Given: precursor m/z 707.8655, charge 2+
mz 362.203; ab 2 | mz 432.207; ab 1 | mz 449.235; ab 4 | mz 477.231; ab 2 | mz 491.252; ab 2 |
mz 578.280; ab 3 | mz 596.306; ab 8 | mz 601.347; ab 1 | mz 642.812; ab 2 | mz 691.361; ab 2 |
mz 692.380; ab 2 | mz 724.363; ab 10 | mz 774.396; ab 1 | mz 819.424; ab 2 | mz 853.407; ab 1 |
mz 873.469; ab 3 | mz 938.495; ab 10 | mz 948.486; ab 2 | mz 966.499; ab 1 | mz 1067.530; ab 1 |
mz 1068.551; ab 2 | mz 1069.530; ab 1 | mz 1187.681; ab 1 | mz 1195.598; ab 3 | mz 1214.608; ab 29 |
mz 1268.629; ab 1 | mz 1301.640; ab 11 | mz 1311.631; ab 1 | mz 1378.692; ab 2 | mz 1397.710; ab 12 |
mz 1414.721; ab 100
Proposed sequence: ISFEK[+86.0368]QFSNTK
Confidence: high
Other possibilities: none
Monoisotopic mass: 1413.7140 Da | Precursor mass error: +1.7 ppm | Intensity explained: 86% | Cleavages seen: 9 of 10 | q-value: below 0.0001 | Neutral mass: 1413.716 Da
Assigned peaks: y3+ 362.20 | y4-NH3+ 432.21 | y4+ 449.24 | b4+ 477.23 | FEK[+86.0368] internal 491.25 | SFEK[+86.0368] internal 578.28 | y5+ 596.31 | y10-NH3++ 642.81 | b5+ 691.36 | y6+ 724.36 | b6+ 819.42 | y7+ 938.50 | b7-H2O+ 948.49 | b7+ 966.50 | y8+ 1067.53 | y9+ 1214.61 | b10+ 1268.63 | y10+ 1301.64 | p+ 1414.72

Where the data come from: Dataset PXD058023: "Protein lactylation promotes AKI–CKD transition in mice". The sample was obtained from Mus musculus. Sample conditions: material: kidney. Protein digestion was performed with trypsin. Instrument = timsTOF Pro. The software merged each recognised isotope cluster into one peak at charge 1.